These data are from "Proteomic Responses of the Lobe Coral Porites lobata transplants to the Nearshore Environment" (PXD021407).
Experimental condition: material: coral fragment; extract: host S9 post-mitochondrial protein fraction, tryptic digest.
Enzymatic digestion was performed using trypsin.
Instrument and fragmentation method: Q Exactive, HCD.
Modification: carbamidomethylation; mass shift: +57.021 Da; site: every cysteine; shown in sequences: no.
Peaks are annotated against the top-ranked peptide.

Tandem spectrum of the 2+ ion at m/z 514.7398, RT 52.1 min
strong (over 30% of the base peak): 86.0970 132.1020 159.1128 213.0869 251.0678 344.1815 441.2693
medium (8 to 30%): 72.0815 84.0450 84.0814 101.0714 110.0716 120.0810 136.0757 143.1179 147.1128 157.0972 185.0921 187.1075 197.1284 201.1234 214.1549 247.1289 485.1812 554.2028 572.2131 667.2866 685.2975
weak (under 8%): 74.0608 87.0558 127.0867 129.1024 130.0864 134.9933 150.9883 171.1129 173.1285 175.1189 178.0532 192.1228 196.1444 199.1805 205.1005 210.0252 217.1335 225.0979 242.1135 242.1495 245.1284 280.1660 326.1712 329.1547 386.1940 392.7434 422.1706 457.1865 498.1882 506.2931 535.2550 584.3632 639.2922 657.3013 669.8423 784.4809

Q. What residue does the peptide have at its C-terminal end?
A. L/I = leucine or isoleucine.

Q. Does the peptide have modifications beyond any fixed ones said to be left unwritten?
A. No, there is none to report.

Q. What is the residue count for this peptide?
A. 9 amino acid residues.

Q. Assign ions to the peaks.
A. 132.1020 -> y(1) | 247.1289 -> y(2) | 344.1815 -> y(3) | 485.1812 -> b(4) | 572.2131 -> b(5) | 685.2975 -> b(6) | 326.1712 -> y(3)-H2O | 554.2028 -> b(5)-H2O | 667.2866 -> b(6)-H2O | 74.0608 -> a(1) | 205.1005 -> a(2) | 457.1865 -> a(4) | 657.3013 -> a(6) | 86.0970 -> imm L/I | 110.0716 -> imm H

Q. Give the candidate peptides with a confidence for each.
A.
1. TMDHSIPDL (0.99)

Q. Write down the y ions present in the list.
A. y1, y2 and y3.

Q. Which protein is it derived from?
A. PDZ domain-containing protein (PLOB_00027913, A0ABN8NTI1), residues 289 to 297.

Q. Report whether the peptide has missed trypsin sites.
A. Missed cleavages: none.